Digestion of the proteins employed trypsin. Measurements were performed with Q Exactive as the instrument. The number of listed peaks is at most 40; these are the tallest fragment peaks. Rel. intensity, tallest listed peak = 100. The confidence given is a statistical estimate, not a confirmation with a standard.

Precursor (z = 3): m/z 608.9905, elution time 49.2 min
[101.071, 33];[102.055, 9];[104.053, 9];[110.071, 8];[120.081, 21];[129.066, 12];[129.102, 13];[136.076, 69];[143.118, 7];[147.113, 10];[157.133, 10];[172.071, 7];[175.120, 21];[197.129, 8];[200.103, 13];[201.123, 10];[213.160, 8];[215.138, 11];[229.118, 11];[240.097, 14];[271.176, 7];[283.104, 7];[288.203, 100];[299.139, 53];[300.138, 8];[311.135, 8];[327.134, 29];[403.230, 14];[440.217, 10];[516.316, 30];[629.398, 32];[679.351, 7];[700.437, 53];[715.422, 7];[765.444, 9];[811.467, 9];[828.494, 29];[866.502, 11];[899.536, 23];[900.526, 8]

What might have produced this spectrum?
YYLTEQQAQAILDLR
Chance of being right: 99%
Alternatives: none in contention

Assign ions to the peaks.
101.07 is imm. Q; 102.06 is imm. E; 136.08 is imm. Y; 175.12 is y1; 197.13 is internal LT-H2O; 200.10 is internal QA; 201.12 is internal LD-CO; 215.14 is internal LT; 229.12 is internal LD; 271.18 is y2-NH3; 288.20 is y2; 299.14 is a2; 327.13 is b2; 403.23 is y3; 440.22 is b3; 516.32 is y4; 629.40 is y5; 700.44 is y6; 811.47 is y7-NH3; 828.49 is y7; 899.54 is y8